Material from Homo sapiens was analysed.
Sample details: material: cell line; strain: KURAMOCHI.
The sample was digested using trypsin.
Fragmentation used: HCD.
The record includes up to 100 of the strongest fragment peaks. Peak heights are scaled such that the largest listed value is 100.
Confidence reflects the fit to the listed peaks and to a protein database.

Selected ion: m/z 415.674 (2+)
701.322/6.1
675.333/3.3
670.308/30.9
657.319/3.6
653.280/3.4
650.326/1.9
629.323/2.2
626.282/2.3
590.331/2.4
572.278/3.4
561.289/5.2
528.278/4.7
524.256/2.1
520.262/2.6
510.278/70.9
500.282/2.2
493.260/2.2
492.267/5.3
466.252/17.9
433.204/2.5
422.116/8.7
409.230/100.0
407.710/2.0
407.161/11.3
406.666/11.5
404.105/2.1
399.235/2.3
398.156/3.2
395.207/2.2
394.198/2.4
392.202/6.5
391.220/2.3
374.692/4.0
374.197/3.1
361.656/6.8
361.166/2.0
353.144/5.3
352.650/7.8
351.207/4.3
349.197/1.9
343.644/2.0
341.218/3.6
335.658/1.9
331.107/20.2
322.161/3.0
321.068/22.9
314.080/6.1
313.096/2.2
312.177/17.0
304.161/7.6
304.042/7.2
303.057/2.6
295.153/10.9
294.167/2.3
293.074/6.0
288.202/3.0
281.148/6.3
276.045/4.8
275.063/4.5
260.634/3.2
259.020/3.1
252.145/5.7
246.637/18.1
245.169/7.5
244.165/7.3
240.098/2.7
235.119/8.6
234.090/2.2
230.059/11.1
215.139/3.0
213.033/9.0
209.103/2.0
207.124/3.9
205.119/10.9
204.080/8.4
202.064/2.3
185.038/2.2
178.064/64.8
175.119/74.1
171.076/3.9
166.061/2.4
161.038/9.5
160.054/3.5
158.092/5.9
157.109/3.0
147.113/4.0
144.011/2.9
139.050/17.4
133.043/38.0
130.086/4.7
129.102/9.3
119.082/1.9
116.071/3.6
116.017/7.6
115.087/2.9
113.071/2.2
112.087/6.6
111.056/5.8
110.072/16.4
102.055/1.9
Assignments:
| m/z | ion |
|---|---|
| 110.072 | Imm-H |
| 112.087 | Imm-R-NH3 |
| 133.043 | a1 |
| 157.109 | y1-H2O |
| 158.092 | y1-NH3 |
| 175.119 | y1 |
| 207.124 | internal PH-CO |
| 235.119 | internal PH |
| 246.637 | y4-H2O(2+) |
| 293.074 | a2 |
| 294.167 | y2-H2O |
| 295.153 | y2-NH3 |
| 303.057 | b2-H2O |
| 312.177 | y2 |
| 321.068 | b2 |
| 335.658 | y5(2+) |
| 391.220 | y3-H2O |
| 392.202 | y3-NH3 |
| 404.105 | b3-H2O |
| 406.666 | p-H2O(2+) |
| 407.161 | p-NH3(2+) |
| 409.230 | y3 |
| 422.116 | b3 |
| 492.267 | y4-H2O |
| 510.278 | y4 |
| 653.280 | y5-NH3 |
| 670.308 | y5 |
Matches:
* C[Carbamidomethyl]C[Carbamidomethyl]TPHR: 0.99
Mods: carbamidomethylation on C1 and carbamidomethylation on C2 | Formula: C31H51N13O10S2 | Theoretical neutral mass: 829.3323 Da | Share of listed intensity explained: 54% | Cleavages seen: 5 of 5 | Precursor neutral mass: 829.333 Da